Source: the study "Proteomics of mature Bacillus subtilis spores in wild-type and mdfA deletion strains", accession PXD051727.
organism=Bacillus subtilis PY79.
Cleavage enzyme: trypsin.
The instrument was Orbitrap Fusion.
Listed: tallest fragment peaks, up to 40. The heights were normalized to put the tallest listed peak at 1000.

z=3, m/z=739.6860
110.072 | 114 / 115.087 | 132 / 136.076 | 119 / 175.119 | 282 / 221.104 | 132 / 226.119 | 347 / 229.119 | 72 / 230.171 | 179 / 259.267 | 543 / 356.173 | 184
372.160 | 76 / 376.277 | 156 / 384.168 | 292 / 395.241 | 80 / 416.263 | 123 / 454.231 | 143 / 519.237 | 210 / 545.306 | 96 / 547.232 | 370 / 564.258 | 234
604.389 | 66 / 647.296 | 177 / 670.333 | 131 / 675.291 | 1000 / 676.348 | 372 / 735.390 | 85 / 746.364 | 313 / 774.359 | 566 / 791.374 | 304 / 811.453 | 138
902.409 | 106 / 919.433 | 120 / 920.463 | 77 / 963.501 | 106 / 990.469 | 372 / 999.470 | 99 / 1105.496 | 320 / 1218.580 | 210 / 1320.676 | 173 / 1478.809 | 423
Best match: YGYYQVPQLDAQDMEQLR
Confidence: probable, 90%
Modifications: none; Formula: C98H145N25O32S; Monoisotopic mass: 2216.0208 Da; Precursor mass error: +6.9 ppm; Share of listed intensity explained: 28%; Species: Bacillus subtilis; Measured neutral mass: 2216.036 Da; Order taken from the database: Y1-Q8, Q16-L17
Ion assignments: 136.076: imm Y; 175.119: y(1); 416.263: y(3); 454.231: int PQLD; 545.306: y(4); 676.348: y(5); 791.374: y(6); 902.409: y(7)-NH3; 919.433: y(7); 990.469: y(8); 1105.496: y(9); 1218.580: y(10)